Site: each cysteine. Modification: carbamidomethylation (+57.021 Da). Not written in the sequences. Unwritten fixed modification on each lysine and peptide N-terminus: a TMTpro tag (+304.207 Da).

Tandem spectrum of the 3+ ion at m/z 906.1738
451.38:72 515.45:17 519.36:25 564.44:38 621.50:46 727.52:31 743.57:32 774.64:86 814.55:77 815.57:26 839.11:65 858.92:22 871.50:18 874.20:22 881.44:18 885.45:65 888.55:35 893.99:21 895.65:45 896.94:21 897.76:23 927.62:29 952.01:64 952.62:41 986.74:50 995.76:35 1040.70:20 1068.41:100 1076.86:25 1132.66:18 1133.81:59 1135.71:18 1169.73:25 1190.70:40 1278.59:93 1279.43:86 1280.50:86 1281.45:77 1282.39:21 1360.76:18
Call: SGYQMEKDELLSYIK (confidence 0.99)
Matched intensity: 46%; Bond coverage: 9 of 14; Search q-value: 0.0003; Taxon: Rattus norvegicus; Residues the ladder does not order: S1-M5, K7-D8
Annotation:
| m/z | ion |
|---|---|
| 451.38 | y1 |
| 564.44 | y2 |
| 727.52 | y3 |
| 814.55 | y4 |
| 927.62 | y5 |
| 1040.70 | y6 |
| 1169.73 | y7 |
| 858.92 | y9++ |
| 871.50 | b5 |
| 774.64 | b8++ |
| 839.11 | b9++ |
| 895.65 | b10++ |
| 952.01 | b11++ |
| 995.76 | b12++ |
| 1076.86 | b13++ |
| 1133.81 | b14++ |
| 986.74 | b12-H2O++ |
| 815.57 | y4 isotope |

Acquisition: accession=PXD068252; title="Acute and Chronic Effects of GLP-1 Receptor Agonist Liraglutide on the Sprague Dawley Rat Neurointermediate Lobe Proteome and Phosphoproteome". The sample material stems from Rattus norvegicus. Experimental condition: material: neurointermediate lobe of pituitary; strain: Sprague Dawley; fraction: 12. Peptides were produced with trypsin as the protease. MS instrument: Orbitrap Fusion Lumos | fragmentation: CID. The fragment scans are low resolution (about ±0.5 m/z).